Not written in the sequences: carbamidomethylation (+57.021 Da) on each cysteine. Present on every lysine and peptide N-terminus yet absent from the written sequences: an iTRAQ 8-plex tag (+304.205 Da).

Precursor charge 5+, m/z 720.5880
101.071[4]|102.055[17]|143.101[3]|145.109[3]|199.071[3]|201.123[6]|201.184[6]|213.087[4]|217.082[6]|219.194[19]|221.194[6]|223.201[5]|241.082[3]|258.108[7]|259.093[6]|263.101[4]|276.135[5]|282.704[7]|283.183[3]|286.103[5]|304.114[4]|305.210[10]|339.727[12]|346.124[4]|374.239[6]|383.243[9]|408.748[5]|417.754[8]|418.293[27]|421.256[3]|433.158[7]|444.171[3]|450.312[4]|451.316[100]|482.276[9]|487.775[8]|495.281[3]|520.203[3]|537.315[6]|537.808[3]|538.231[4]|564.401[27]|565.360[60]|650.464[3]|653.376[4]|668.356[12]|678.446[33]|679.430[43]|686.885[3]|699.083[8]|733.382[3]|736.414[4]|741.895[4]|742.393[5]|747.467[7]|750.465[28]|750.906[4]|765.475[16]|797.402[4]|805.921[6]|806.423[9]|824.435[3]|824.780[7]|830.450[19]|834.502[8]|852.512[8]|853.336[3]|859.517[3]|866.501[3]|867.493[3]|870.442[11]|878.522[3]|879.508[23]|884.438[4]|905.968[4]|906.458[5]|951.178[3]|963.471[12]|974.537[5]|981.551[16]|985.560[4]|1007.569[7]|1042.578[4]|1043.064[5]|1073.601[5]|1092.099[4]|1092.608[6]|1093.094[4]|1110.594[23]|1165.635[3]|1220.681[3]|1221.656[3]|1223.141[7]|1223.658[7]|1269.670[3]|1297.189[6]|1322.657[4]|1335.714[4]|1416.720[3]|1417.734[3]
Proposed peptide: LFISSEEPDLTKDVFDFQEADIK
Probability correct: 99%
Could also be: nothing close
Molecular formula: C143[13C]21H256N35[15N]3O51
Precursor mass error: -5.2 ppm
Backbone bonds with an ion: 18 of 22
Source protein: Photosynthesis system II assembly factor Ycf48/Hcf136-like domain-containing protein (PTTT1_LOCUS40653, A0A8J9SFF9)
Location: 310-332
Species: Phaeodactylum tricornutum
Assigned peaks:
451.316	y1
565.360	b2
679.430	y3
678.446	b3
750.465	y4
418.293	b1
564.401	y2
1110.594	b7
879.508	y5
830.450	y16(3+)
102.055	immonium E
981.551	b6
765.475	b4
305.210	whole tag
834.502	b5-H2O
852.512	b5
1223.141	b16(2+)
258.108	QE internal
433.158	SSEE internal
747.467	b4-H2O
1007.569	y6
282.704	y2(2+)
1092.608	b14(2+) isotope
201.123	IS internal
217.082	SE internal
259.093	EE internal
286.103	SSE-H2O internal
974.537	PDLTKD internal
1073.601	y13-H2O(2+)
276.135	FQ internal
346.124	SEE internal
304.114	SSE internal
213.087	PD internal
1042.578	b13(2+)
1092.099	b14(2+)
538.231	FDFQ internal
101.071	immonium Q
263.101	FD internal
1322.657	b9
1269.670	y8
241.082	EE-H2O internal
650.464	a3
1165.635	b15(2+)
859.517	PDLTK internal
199.071	SE-H2O internal
495.281	y6-H2O(2+)
1417.734	y19(2+)
520.203	DFQE internal
1416.720	y9
444.171	QEAD internal

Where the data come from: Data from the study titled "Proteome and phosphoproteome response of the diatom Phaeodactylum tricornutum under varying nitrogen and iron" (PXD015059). Taxon: Phaeodactylum tricornutum. Sample details: material: cells. Protease: trypsin. Mass spectrometer used: LTQ Orbitrap Velos.